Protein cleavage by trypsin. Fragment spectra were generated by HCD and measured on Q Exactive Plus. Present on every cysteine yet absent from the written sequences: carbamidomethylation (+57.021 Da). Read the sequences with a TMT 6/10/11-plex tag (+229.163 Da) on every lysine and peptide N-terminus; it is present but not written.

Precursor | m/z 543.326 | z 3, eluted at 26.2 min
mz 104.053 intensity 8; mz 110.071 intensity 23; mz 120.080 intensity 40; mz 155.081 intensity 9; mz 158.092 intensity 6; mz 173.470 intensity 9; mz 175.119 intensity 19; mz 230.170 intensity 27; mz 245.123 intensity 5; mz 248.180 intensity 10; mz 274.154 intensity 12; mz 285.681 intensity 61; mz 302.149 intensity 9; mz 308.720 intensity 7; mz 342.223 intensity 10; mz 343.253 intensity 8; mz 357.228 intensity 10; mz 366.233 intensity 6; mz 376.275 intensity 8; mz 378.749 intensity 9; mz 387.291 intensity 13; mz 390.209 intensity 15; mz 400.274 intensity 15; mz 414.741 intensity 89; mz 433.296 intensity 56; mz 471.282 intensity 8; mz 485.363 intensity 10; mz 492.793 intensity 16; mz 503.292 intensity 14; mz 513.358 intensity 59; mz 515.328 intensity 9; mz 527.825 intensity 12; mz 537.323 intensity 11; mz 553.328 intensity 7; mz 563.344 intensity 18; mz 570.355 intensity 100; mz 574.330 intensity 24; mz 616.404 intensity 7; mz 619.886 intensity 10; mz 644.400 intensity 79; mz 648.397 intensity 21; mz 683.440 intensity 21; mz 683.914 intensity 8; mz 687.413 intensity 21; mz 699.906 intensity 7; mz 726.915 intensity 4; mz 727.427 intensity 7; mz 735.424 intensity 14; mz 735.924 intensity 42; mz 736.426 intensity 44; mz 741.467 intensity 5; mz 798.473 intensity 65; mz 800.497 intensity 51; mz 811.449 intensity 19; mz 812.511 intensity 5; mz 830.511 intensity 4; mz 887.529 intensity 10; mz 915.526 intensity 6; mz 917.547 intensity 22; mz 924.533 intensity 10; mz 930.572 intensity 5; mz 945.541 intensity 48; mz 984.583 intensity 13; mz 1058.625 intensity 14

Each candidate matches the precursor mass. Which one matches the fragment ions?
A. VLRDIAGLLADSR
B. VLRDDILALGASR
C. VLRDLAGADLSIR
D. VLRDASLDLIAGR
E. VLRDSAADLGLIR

Answer B: VLRDDILALGASR. The matched b and y ions number 5 for A, 16 for B, 4 for C, 4 for D and 5 for E.

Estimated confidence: 0.99
Ions assigned: 158.092 is y1-NH3; 175.119 is y1; 230.170 is cleaved tag; 245.123 is y2-NH3; 357.228 is b4 2+; 390.209 is y4; 414.741 is b5 2+; 471.282 is b6 2+; 503.292 is y5; 527.825 is b7 2+; 537.323 is precursor-H2O 3+; 563.344 is b8 2+; 574.330 is y6; 619.886 is b9 2+; 648.397 is b10 2+; 683.914 is b11 2+; 687.413 is y7; 727.427 is b12 2+; 800.497 is y8; 811.449 is b5-NH3; 915.526 is y9; 924.533 is b6-NH3